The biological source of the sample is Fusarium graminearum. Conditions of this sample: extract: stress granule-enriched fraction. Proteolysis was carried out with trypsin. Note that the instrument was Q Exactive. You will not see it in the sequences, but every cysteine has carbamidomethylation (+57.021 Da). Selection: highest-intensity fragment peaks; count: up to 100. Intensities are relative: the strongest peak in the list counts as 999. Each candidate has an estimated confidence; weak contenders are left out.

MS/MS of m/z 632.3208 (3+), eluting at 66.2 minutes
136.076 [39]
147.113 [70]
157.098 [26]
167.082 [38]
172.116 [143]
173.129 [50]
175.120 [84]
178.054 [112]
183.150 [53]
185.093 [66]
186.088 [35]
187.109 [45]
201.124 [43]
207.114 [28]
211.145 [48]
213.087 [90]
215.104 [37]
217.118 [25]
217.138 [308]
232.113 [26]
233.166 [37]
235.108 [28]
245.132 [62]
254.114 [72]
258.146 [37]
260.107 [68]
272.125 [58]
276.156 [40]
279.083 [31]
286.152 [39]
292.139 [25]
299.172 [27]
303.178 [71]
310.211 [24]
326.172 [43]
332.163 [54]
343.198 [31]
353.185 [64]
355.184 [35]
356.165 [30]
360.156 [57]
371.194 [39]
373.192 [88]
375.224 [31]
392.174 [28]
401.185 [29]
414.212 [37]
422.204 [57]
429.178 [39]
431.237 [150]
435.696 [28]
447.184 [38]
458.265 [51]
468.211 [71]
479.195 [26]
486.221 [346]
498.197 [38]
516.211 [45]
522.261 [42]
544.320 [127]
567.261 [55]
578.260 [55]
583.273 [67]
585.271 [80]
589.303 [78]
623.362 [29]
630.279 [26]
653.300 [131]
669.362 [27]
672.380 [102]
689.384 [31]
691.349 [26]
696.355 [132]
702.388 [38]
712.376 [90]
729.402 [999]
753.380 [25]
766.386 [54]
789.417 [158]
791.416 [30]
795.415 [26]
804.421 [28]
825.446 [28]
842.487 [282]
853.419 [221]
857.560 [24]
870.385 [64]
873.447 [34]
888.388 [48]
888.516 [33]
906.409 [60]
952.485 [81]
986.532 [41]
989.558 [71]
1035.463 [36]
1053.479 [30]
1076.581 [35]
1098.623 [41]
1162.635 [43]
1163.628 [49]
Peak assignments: {"175.120": "y1", "232.113": "a2", "260.107": "b2", "286.152": "y2-NH3", "299.172": "int. IGQ", "303.178": "y2", "326.172": "int. IPD", "355.184": "b3-H2O", "356.165": "b3-NH3", "360.156": "int. PDF", "373.192": "b3", "414.212": "y3-NH3", "431.237": "y3", "544.320": "y4", "567.261": "b5-H2O", "585.271": "b5", "672.380": "y5", "712.376": "y6-NH3", "729.402": "y6", "753.380": "y13-NH3(2+)", "842.487": "y7", "888.388": "b8-H2O", "906.409": "b8", "989.558": "y8", "1035.463": "b9-H2O", "1053.479": "b9", "1076.581": "y9", "1163.628": "y10"}
Proposed sequence: QMIPDFSSFIGQLQQR
Reliability: 99%
Could also be: none
Chemical formula: C84H131N23O25S | Theoretical neutral mass: 1893.9407 Da | Error: -0.1 ppm | Intensity explained: 40% | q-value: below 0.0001 | Source protein: Importin N-terminal domain-containing protein (FUG_LOCUS331739, A0A2H3HR43) | Observed mass: 1893.941 Da
Likely interfering peptide: MLPSSVDPLVSLMM[Oxidation]VEK (3+), giving y1 147.113, b2 245.132, y2 276.156, y3 375.224, y4 522.261, y5 653.300, y6 766.386, y7 853.419, y8 952.485